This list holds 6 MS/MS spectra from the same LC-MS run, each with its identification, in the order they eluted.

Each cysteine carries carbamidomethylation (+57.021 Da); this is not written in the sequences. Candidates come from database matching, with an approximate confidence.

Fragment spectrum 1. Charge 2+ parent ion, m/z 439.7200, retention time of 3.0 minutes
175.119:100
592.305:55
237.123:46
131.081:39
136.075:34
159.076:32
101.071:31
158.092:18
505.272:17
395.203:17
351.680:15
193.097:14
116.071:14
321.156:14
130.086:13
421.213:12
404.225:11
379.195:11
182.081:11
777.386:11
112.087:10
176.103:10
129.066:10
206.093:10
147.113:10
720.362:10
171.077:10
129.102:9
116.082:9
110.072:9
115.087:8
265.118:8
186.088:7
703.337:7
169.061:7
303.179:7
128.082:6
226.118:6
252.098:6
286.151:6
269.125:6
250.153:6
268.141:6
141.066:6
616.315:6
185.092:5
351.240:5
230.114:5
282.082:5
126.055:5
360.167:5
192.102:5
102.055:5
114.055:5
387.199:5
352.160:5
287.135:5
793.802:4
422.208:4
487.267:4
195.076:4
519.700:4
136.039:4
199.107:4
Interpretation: TGQSTTQR, 0.99
Modified residues: none
Stretches of unproven order: none
Identified fragments:
immonium Q 101.071
immonium R-17 112.087
a2 131.081
b2-18 141.066
y1-17 158.092
b2 159.076
y1 175.119
int(GQ) 186.088
int(TQ) 230.114
b3-18 269.125
y2-17 286.151
b3 287.135
y2 303.179
y6-18^2+ 351.680
y3-17 387.199
y3 404.225
y4-18 487.267
y4 505.272
y5 592.305
y6-17 703.337
y6 720.362
y7 777.386

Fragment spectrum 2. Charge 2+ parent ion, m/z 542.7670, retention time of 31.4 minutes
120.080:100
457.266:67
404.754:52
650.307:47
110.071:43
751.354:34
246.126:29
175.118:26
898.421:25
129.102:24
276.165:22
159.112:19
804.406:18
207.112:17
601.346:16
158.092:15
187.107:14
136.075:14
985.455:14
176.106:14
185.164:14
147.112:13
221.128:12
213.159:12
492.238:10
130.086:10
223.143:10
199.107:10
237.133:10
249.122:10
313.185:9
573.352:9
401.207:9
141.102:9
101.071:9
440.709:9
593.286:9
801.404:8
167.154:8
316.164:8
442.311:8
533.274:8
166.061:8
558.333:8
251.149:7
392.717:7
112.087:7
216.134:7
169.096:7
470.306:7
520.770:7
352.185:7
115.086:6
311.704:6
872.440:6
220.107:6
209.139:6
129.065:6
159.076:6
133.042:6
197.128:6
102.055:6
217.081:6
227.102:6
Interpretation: VSFTGTSETR, 0.99
Modified residues: none
Stretches of unproven order: S7-E8
Identified fragments:
immonium E 102.055
immonium R-17 112.087
immonium F 120.080
y1-17 158.092
a2 159.112
b2-18 169.096
y1 175.118
b2 187.107
y2 276.165
b3-18 316.164
y8-18^2+ 440.709
b5 492.238
b6 593.286
y6 650.307
y7 751.354
y8 898.421
y9 985.455

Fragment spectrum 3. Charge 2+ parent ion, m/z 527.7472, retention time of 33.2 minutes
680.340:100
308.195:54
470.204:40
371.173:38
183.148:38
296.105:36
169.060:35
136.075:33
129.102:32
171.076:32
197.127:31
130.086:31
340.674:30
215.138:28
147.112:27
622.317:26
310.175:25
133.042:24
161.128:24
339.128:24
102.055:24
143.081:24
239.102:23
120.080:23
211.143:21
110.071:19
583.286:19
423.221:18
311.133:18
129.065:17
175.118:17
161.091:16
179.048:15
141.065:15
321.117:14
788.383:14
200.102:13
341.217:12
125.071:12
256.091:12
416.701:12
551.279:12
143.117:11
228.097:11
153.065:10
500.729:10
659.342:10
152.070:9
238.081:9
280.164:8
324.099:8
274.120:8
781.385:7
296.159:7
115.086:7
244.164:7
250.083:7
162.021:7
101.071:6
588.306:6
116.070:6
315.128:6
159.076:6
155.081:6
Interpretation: EGSTPLCYK, 0.99
Modified residues: only the fixed ones
Stretches of unproven order: E1-S3
Identified fragments:
a1 102.055
y1-18 129.102
y1-17 130.086
immonium C(cam) 133.042
immonium Y 136.075
y1 147.112
a2 159.076
b2-18 169.060
b3-18 256.091
y2 310.175
y5^2+ 340.674
int(PLC) 371.173
y3 470.204
y4 583.286
y5 680.340
y6 781.385

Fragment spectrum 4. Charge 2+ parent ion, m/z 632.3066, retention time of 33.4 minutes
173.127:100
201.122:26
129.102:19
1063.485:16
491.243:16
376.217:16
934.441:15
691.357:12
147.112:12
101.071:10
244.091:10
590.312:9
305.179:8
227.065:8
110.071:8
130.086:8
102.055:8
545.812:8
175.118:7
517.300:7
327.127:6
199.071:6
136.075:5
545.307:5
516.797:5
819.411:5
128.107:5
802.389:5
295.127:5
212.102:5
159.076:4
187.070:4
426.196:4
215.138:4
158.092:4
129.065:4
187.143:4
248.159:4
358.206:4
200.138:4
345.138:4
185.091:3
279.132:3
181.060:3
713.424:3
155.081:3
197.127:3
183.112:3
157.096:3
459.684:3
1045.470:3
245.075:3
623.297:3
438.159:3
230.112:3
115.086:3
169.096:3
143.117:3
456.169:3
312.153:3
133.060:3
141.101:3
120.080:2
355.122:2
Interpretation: SLEDQTVDAGTK, 0.99
Modified residues: none
Stretches of unproven order: S1-L2
Identified fragments:
immonium Q 101.071
immonium E 102.055
int(AG) 129.065
y1-18 129.102
y1-17 130.086
y1 147.112
int(GT) 159.076
a2 173.127
b2-18 183.112
int(DA) 187.070
b2 201.122
int(QT-18) 212.102
int(ED-18) 227.065
int(QT) 230.112
int(DQ) 244.091
int(ED) 245.075
y2 248.159
y3 305.179
b3-18 312.153
int(DQT-18) 327.127
int(DQT) 345.138
y4-18 358.206
y4 376.217
y5 491.243
y6 590.312
p-18^2+ 623.297
y7 691.357
y8-17 802.389
y8 819.411
y9 934.441
y10-18 1045.470
y10 1063.485

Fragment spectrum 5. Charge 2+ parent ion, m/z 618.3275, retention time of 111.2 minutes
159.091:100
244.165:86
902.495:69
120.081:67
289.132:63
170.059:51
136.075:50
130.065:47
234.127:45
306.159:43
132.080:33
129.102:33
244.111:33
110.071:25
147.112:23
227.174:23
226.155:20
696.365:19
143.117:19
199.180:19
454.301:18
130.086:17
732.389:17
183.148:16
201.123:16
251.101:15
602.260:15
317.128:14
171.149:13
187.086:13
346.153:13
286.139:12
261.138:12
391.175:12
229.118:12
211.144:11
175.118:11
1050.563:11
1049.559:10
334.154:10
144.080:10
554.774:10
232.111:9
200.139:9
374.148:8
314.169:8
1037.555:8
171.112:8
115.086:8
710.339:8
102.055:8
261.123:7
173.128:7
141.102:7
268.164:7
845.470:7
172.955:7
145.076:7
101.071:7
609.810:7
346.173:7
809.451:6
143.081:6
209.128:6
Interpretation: WFGIDYPLPK, 0.99
Modified residues: none
Stretches of unproven order: D5-Y6, P7-L8
Identified fragments:
immonium F 120.081
y1-18 129.102
y1-17 130.086
immonium Y 136.075
int(GI-28) 143.117
y1 147.112
immonium W 159.091
int(GI) 171.112
int(PL-28) 183.148
int(ID-28) 201.123
int(PL) 211.144
y2-18 226.155
int(ID) 229.118
y2 244.165
int(YP) 261.123
int(GID) 286.139
a2 306.159
b2 334.154
b3 391.175
y4 454.301
p-17^2+ 609.810
y6 732.389
y7 845.470
y8 902.495
y9 1049.559
y9 isotope 1050.563

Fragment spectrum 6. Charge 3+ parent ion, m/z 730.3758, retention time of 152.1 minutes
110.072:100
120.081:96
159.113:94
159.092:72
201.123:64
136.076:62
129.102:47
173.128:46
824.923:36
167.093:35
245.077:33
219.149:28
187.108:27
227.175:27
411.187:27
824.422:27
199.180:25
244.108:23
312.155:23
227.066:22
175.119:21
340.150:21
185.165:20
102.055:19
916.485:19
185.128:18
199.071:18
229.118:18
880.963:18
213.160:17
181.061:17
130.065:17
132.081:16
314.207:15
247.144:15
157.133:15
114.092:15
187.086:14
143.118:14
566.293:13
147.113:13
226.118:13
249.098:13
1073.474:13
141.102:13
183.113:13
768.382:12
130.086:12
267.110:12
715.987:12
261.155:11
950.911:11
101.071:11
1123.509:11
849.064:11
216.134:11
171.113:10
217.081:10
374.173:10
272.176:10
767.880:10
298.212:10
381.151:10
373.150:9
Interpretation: EDIAILLVEHGADLYFENK, 0.90
Modified residues: none
Stretches of unproven order: E1-D2, L7-E17
Identified fragments:
a1 102.055
immonium H 110.072
immonium F 120.081
y1-18 129.102
y1-17 130.086
immonium Y 136.076
y1 147.113
a2 217.081
b2-18 227.066
b2 245.077
y2 261.155
int(IAI) 298.212
b3-18 340.150
int(HGAD) 381.151
b4-18 411.187
y13^2+ 767.880
y13^2+ isotope 768.382
y14^2+ 824.422
y14^2+ isotope 824.923
y15^2+ 880.963
y16^2+ 916.485

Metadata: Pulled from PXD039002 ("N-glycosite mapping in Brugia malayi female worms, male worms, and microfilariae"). The sample was sourced from Brugia malayi. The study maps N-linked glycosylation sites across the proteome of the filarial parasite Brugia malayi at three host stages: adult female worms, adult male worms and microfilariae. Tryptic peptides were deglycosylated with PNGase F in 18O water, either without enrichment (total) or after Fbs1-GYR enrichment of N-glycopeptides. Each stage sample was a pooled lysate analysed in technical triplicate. Conditions of this sample: material: microfilariae; time: microfilariae; treatment: PNGase F deglycosylation in 18O water; extract: total tryptic peptides (no enrichment). The peptides result from digestion with trypsin. For these measurements the instrument was Q Exactive and fragmentation was done by HCD.